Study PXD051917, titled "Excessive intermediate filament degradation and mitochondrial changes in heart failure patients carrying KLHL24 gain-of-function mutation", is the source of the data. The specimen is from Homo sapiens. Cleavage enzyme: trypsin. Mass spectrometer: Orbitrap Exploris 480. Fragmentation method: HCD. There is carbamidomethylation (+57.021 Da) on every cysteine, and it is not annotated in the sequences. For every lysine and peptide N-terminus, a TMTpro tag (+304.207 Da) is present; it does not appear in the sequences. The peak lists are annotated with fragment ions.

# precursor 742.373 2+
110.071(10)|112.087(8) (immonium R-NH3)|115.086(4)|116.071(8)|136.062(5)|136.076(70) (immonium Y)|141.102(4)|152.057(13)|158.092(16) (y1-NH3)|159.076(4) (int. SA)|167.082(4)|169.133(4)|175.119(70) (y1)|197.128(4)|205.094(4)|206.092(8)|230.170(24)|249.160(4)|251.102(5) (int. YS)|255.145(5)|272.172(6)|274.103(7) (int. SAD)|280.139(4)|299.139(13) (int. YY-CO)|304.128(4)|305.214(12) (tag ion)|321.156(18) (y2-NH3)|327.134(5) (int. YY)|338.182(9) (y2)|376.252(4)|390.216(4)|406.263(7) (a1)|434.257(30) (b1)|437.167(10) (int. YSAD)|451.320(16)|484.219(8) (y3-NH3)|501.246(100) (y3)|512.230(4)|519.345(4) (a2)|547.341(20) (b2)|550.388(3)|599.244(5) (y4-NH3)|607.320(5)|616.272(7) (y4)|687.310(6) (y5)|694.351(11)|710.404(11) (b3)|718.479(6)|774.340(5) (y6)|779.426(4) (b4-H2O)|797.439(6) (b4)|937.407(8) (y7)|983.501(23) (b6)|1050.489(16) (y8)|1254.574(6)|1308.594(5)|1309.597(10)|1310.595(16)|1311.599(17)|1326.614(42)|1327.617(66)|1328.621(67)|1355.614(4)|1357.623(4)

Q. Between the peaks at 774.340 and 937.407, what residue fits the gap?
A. Observed 163.067, residue mass 163.063, matched to tyrosine (Y).

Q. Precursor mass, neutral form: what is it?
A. Computed: 1482.731 Da. Method: (m/z − 1.00728) × 2.

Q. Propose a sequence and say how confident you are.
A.
* EIYSADYYR (0.99)

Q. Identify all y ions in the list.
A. y1, y2, y3, y4, y5, y6, y7 and y8.

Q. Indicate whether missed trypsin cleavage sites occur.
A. Count: 0.